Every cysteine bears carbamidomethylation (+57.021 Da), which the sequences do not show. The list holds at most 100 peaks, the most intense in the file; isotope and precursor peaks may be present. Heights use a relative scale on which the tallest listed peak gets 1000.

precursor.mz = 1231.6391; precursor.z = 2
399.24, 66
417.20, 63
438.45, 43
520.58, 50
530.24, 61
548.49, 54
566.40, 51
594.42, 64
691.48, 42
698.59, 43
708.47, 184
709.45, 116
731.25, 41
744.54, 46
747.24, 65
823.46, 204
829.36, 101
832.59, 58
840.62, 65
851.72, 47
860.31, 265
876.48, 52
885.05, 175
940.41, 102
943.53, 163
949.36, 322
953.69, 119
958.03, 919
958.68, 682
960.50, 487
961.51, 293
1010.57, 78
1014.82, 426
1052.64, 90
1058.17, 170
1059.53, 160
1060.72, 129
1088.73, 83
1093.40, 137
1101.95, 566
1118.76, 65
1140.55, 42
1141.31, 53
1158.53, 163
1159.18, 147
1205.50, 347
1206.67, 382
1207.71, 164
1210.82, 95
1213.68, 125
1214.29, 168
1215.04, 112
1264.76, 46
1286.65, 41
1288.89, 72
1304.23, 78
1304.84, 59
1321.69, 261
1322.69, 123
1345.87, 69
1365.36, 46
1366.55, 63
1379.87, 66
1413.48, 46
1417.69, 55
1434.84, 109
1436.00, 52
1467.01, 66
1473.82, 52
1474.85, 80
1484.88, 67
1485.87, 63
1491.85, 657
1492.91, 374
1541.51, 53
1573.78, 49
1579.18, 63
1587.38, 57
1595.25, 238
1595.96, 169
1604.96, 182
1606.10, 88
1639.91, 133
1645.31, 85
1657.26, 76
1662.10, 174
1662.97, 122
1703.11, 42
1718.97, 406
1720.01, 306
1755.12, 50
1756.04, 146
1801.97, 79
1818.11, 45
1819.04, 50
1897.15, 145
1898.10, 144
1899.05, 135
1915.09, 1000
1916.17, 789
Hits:
1. FLSSLPVGGIGLDFVHDNGYNLK (50%)
2. FLSSLPVGGLGLDFVHDNGYNLK (50%)
The sequence fits with Ile and with Leu.
Marked peaks (top candidate): 594.42 is y5, 708.47 is y6, 823.46 is y7, 960.50 is y8, 1059.53 is y9, 1206.67 is y10, 1321.69 is y11, 1434.84 is y12, 1491.85 is y13, 1604.96 is y14, 1662.10 is y15, 1718.97 is y16, 860.31 is y16^2+, 1818.11 is y17, 1915.09 is y18, 958.03 is y18^2+, 1014.82 is y19^2+, 1058.17 is y20^2+, 1101.95 is y21^2+, 548.49 is b5, 744.54 is b7, 1639.91 is b16, 1755.12 is b17, 691.48 is y6-17, 943.53 is y8-17, 1417.69 is y12-17, 1473.82 is y13-18, 1474.85 is y13-17, 1897.15 is y18-18, 417.20 is b4-18, 840.62 is b9-18, 953.69 is b10-18, 1484.88 is b15-18, 1158.53 is y22^2+ or b22^2+, 961.51 is y8 isotope, 1060.72 is y9 isotope, 1207.71 is y10 isotope, 1322.69 is y11 isotope, 1436.00 is y12 isotope, 1485.87 is b15-18 isotope, 1492.91 is y13 isotope, 1606.10 is y14 isotope, 1662.97 is y15 isotope, 1720.01 is y16 isotope, 1819.04 is y17 isotope, 1898.10 is y18-18 isotope, 1916.17 is y18 isotope

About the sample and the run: Species: Staphylococcus aureus subsp. aureus str. Newman. The sample: strain: Newman; material: cells; medium: chemically defined medium without methionine; treatment: methionine addition after methionine deprivation; dose: 10 mM methionine. The proteins were cleaved with trypsin. Low-resolution MS/MS; allow 0.5 m/z on fragment masses.